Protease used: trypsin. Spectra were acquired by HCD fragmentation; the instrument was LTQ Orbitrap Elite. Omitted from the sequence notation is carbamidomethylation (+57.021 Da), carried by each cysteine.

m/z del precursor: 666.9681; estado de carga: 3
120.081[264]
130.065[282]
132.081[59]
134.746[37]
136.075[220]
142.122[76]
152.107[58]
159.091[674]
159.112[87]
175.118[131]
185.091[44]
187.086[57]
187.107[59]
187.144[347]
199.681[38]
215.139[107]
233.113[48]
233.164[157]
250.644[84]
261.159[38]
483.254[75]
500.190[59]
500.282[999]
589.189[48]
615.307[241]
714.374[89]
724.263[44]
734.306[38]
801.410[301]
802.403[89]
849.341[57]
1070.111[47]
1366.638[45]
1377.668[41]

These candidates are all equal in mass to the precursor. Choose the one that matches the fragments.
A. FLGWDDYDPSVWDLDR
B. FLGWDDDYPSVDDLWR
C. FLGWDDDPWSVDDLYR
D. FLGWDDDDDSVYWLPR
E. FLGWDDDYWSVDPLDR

E, sequence FLGWDDDYWSVDPLDR. Matched b and y ions by option: 3 for A, 4 for B, 4 for C, 4 for D and 9 for E.

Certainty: confident
Annotated peaks:
mz,ion
120.081,imm(F)
136.075,imm(Y)
159.091,imm(W)
159.112,int. SV-CO
175.118,y1
187.107,int. SV
233.164,a2
250.644,y4^2
261.159,b2
483.254,y4-NH3
500.282,y4
615.307,y5
714.374,y6
734.306,b6
801.410,y7
849.341,b7